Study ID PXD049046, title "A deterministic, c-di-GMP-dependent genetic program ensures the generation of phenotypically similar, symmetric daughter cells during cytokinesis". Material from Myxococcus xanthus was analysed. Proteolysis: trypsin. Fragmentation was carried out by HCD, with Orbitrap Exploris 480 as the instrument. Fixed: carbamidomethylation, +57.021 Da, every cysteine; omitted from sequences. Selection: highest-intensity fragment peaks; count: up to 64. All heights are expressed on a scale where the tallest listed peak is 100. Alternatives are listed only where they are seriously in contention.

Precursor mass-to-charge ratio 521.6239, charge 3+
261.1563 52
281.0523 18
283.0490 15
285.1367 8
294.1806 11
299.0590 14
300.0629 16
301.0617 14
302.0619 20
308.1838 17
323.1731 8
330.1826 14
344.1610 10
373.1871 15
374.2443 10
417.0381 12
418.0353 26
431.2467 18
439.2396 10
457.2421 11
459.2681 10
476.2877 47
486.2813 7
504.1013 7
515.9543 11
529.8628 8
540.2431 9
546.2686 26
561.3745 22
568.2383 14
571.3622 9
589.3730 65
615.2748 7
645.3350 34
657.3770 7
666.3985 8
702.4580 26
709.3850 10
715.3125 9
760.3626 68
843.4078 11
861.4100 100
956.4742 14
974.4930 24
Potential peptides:
1) KFSLILTDVDHFK (99%)
Modified residues: none; Bond coverage: 8 of 12; Taxon: Myxococcus xanthus; Neutral mass: 1561.850 Da; Residues whose order the peaks leave open: K1-L4, F12-K13
Explained peaks: 294.1806 = y2; 431.2467 = y3; 546.2686 = y4; 645.3350 = y5; 323.1731 = y5++; 760.3626 = y6; 861.4100 = y7; 974.4930 = y8; 476.2877 = b4; 589.3730 = b5; 702.4580 = b6; 843.4078 = y7-H2O; 956.4742 = y8-H2O; 709.3850 = y12-NH3++; 459.2681 = b4-NH3; 571.3622 = b5-H2O; 561.3745 = a5; 515.9543 = precursor-NH3+++; 285.1367 = internal-HF